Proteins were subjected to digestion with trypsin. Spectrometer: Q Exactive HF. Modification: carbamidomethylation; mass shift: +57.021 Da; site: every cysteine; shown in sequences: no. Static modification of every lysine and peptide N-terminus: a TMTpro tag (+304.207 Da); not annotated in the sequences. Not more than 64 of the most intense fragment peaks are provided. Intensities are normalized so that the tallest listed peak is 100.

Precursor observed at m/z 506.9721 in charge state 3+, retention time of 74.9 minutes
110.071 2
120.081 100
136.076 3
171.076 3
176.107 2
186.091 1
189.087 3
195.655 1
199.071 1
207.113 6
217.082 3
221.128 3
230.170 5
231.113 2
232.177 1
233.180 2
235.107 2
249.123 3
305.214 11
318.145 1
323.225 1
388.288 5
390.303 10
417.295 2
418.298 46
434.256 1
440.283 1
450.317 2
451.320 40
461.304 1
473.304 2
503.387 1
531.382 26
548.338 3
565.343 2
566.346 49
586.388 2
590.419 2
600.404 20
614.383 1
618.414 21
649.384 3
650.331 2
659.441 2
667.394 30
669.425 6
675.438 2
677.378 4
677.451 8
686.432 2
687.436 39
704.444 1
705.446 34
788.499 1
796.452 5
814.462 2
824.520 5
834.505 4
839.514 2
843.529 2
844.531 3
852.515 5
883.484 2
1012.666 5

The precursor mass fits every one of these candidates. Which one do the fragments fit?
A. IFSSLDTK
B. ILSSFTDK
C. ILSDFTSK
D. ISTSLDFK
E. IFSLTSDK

It is B, ILSSFTDK.

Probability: 0.99
Fragment ions:
* 120.081 = imm. F
* 189.087 = internal-TD-CO
* 199.071 = internal-TD-H2O
* 207.113 = internal-SF-CO
* 217.082 = internal-TD
* 221.128 = internal-FT-CO
* 231.113 = internal-FT-H2O
* 235.107 = internal-SF
* 249.123 = internal-FT
* 305.214 = intact tag
* 390.303 = a1
* 418.298 = b1
* 451.320 = y1
* 503.387 = a2
* 531.382 = b2
* 548.338 = y2-H2O
* 566.346 = y2
* 590.419 = a3
* 600.404 = b3-H2O
* 618.414 = b3
* 649.384 = y3-H2O
* 667.394 = y3
* 677.451 = a4
* 687.436 = b4-H2O
* 705.446 = b4
* 796.452 = y4-H2O
* 814.462 = y4
* 824.520 = a5
* 834.505 = b5-H2O
* 852.515 = b5
* 883.484 = y5-H2O